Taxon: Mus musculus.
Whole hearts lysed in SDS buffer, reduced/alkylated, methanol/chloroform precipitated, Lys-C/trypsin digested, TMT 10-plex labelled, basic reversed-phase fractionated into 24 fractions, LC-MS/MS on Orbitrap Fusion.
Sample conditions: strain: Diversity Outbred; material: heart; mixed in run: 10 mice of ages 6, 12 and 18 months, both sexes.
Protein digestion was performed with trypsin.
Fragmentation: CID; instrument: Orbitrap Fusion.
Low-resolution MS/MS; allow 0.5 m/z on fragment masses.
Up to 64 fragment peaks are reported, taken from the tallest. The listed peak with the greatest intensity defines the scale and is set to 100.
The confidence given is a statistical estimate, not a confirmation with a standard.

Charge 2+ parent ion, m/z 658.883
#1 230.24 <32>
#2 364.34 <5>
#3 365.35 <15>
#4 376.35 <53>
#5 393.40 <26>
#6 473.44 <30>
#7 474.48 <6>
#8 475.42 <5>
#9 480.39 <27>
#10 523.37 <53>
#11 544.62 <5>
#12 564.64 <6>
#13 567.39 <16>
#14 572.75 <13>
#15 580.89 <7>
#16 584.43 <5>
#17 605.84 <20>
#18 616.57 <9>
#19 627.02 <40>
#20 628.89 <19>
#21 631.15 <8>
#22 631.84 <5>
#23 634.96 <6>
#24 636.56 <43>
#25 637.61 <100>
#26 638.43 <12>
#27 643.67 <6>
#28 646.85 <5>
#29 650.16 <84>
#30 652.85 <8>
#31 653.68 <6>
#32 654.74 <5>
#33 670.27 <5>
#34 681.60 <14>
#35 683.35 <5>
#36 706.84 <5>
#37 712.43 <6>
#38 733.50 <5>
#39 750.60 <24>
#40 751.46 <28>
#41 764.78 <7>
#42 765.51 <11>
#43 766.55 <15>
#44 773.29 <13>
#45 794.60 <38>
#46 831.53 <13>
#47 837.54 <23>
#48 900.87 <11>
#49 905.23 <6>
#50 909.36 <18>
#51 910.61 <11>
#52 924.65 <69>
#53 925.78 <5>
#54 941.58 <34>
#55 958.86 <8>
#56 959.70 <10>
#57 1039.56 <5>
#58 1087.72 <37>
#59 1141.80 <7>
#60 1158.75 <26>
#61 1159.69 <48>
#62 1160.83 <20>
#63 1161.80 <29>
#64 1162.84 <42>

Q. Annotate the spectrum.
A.
365.35 a1
376.35 y1
393.40 b1
480.39 b2
523.37 y2
567.39 b3
636.56 y3
650.16 prec-H2O^2
733.50 y4-NH3
750.60 y4
766.55 a5
794.60 b5
837.54 y5
924.65 y6
925.78 y6 13C
941.58 b6

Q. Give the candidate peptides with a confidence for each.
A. [TMT6plex]-YSSNLFK[TMT6plex]
Assignment confidence: near certain

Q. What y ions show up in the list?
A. y1, y2, y3, y4, y5 and y6.

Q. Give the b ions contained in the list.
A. b1, b2, b3, b5 and b6.